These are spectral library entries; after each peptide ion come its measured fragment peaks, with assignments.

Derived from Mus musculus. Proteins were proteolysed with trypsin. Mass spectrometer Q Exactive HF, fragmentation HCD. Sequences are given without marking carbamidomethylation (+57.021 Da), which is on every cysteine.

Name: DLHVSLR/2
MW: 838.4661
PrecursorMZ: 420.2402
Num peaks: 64
141.102 23
143.118 30
145.098 20
147.113 64
149.023 18
156.077 17
157.133 20
158.093 53 y1-NH3
166.061 32
171.114 48
173.129 55
175.119 241 y1
183.113 39
187.107 17 internal VS
187.145 19
191.118 18
201.123 411 a2
201.147 24
204.134 38
209.140 112 internal HV-CO
219.149 163
234.123 22
237.135 106 internal HV
244.073 18
246.159 30
247.143 27
251.067 22
251.150 71 internal LH
259.152 19
271.178 18 y2-NH3
279.144 25
288.204 30 y2
297.181 23 y5-H2O^2+
306.185 999 y5^2+
320.171 17
322.186 23
329.194 24
345.218 22
348.166 74 b3-H2O
352.634 22
362.727 84 y6^2+
366.177 275 b3
366.232 22
367.720 59
375.235 398 y3
380.728 24
385.257 99
402.229 57
402.720 32
411.719 32
416.261 33
456.286 18
465.243 20 b4
470.273 38
474.304 853 y4
474.391 34
485.247 172
557.308 17
592.253 40
594.336 17 y5-NH3
611.361 380 y5
656.835 19
670.396 31
724.419 19
Confidence: 99%

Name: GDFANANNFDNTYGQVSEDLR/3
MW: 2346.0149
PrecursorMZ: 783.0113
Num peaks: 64
158.093 42 y1-NH3
169.061 39
173.056 34 b2
175.119 138 y1
183.113 26
186.087 171 internal AN
191.118 36 internal FA-CO
216.097 84 internal NT
219.112 68 internal FA
221.092 34 internal YG
229.093 42 internal NN
237.123 66
263.103 33 internal DF
288.203 625 y2
300.131 38 internal NAN
320.124 225 b3
332.112 29
333.156 39 internal FAN
341.109 31
345.157 33
349.149 44 internal YGQ
363.167 47 a4
391.161 70 b4
403.230 86 y3
460.184 68
488.178 112 b5-NH3
491.189 30 internal NNFD
505.208 38 b5
532.278 81 y4
559.214 75 b6-NH3
562.236 26
576.243 54 b6
619.304 780 y5
632.272 29
673.264 33 b7-NH3
676.268 28
706.278 41
718.373 477 y6
765.328 27
770.286 35
787.303 51 b8-NH3
829.415 56
846.434 151 y7
868.416 27
874.347 27
886.424 86 y8-NH3
891.353 31
903.453 999 y8
905.471 89
927.355 28
934.372 41 b9-NH3
1009.510 42
1049.477 36
1066.517 332 y9
1149.526 26
1167.556 73 y10
1168.579 37
1246.487 38
1263.520 50
1264.531 76
1281.550 57
1379.624 35
1396.639 45 y12
1397.598 43
Confidence: 99%

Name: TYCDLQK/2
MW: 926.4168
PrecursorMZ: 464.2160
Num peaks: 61
143.118 72
146.060 65
147.113 135 y1
167.055 36
171.112 27
174.055 45
174.091 28
175.118 26
181.098 35
183.114 33
187.087 77
192.102 39
193.098 51
204.081 40
219.113 43
223.064 60
225.044 27
232.076 26
232.109 32
237.123 999 a2
240.135 44
257.162 48 y2-H2O
258.145 107 y2-NH3
265.119 71 b2
267.862 24
275.172 74 y2
276.066 172 internal CD
314.657 43
323.170 30
335.208 97
343.020 79
351.166 101
359.030 62
360.030 73
361.027 350
361.152 32
388.257 85 y3
389.150 142 internal CDL
392.177 47
406.178 63
413.690 38 y6^2+
422.693 85
429.085 55
431.089 159
439.129 53 internal YCD
445.812 33
446.240 30
491.245 49
503.286 98 y4
507.741 37
517.209 41 internal CDLQ
581.232 23
628.300 84
646.289 80 y5-NH3
648.293 35
663.313 565 y5
683.612 23
826.384 132 y6
844.383 124
846.599 31
943.466 47
Confidence: 99%

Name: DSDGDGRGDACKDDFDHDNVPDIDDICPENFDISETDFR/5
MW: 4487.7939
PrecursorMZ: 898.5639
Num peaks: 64
175.119 84 y1
199.107 182 internal PE-CO
201.123 124 internal IS
213.087 219 internal PD
227.102 336 internal PE
234.123 52 internal NF-CO
258.090 53 internal CP
262.118 60 internal NF
313.150 57
322.187 581 y2
326.171 68 internal PDI
341.145 312 internal PEN
344.144 81 internal DID
387.132 109 internal CPE
437.214 55 y3
441.198 187 internal PDID
488.214 57 internal PENF
538.271 134
556.224 667 internal PDIDD
586.214 115
603.240 229 internal PENFD
667.304 157 y5
669.309 76 internal PDIDDI
698.256 198 b19^3+
721.946 99
726.820 99 y12-NH3^2+
731.278 186 b20^3+
735.330 338 y12^2+
754.336 823 y6
763.269 55
801.977 242 b22^3+
815.345 113 y13^2+
829.344 56
830.341 59
867.421 380 y7
875.312 121 b9
878.011 102 b24^3+
910.681 78
916.352 614 b25^3+
932.348 64 b17^2+
937.871 51
982.447 630 y8
989.861 95 b18^2+
1038.891 68
1046.884 165 b19^2+
1082.425 157
1087.422 102
1087.909 168 b20-NH3^2+
1096.421 999 b20^2+
1129.511 320 y9
1202.454 190 b22^2+
1243.559 352 y10
1258.995 56 b23^2+
1316.529 98
1365.025 55 b25-H2O^2+
1365.521 109 b25-NH3^2+
1372.618 83
1373.601 76
1374.030 434 b25^2+
1383.569 66
1430.569 141 b26^2+
1452.630 148 y12-NH3
1465.569 70
1469.655 664 y12
Confidence: 99%

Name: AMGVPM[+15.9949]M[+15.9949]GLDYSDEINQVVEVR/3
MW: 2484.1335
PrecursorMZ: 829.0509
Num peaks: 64
175.090 120 a2
175.119 300 y1
203.086 207 b2
225.124 56
233.129 125
233.165 63
242.150 229
243.107 96 internal NQ
251.104 53 internal YS
260.106 441 b3
261.121 69
268.166 69
274.187 337 y2
331.180 339 a4
332.109 77 internal SDE
355.237 52
359.174 194 b4
381.198 55
392.130 81 internal PM[+15.9949]M[+15.9949]
403.230 292 y3
482.238 88
502.299 515 y4
528.283 65
530.762 999
534.229 70
562.235 98 internal PM[+15.9949]M[+15.9949]GL
584.258 79
601.367 416 y5
613.259 83
660.824 77
677.262 307 internal PM[+15.9949]M[+15.9949]GLD
688.363 60
712.396 49 y6-NH3
729.425 277 y6
767.395 73
794.396 88
801.430 53
826.443 146 y7-NH3
840.335 66
843.469 894 y7
854.440 73
882.423 61
920.421 77
927.355 52
948.450 80
956.553 223 y8
963.464 229
978.394 58
1001.014 100
1035.426 122 b10
1042.377 167
1052.520 58
1053.529 80
1060.517 380
1085.598 99 y9
1171.410 127
1198.493 71 b11
1199.518 60
1200.607 152
1223.576 55
1287.658 99 y11
1320.636 323
1401.559 49
1529.599 105 b14
Confidence: 99%

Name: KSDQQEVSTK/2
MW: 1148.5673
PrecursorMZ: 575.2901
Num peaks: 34
147.113 540 y1
152.191 118
162.077 165
186.089 203
187.070 124
224.436 111
230.150 173 y2-H2O
248.161 294 y2
260.198 179
288.191 198
315.132 285
316.132 312
331.163 143 b3
335.192 530 y3
378.153 136
379.256 304
434.262 272 y4
557.270 146
558.281 179
563.299 146 y5
566.283 328 precursor-H2O^2+
566.783 490 precursor-NH3^2+
691.357 134 y6
716.323 164 b6
802.383 139 y7-NH3
805.392 161
815.391 324 b7
819.423 282 y7
884.400 146 b8-H2O
932.431 126
934.455 252 y8
985.462 118 b9-H2O
1003.461 257 b9
1021.478 999 y9
Confidence: 99%